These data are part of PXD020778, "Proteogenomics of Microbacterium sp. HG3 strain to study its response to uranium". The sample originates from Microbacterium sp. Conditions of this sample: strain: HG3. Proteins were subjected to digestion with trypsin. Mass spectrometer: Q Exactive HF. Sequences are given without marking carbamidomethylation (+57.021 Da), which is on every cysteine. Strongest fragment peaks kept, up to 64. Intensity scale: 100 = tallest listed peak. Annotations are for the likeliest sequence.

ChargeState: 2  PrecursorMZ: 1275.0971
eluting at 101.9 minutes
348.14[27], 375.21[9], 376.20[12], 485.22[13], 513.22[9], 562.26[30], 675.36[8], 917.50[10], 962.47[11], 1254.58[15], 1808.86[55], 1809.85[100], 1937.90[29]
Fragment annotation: 376.20 is y3 +NSR; 562.26 is y5 +GE; 962.47 is y9; 1254.58 is y11 +YE; 1809.85 is y16; 1937.90 is y17 +Q; 513.22 is b4; 348.14 is b3-H2O; 375.21 is int FVQ
What it could be: {"MSFFVQPTEEVYEGMVIGENSR": "75%", "MSFFVQPTQEVYEGMVIGENSR at M+1": "15%"}
Measured neutral mass: 2548.180 Da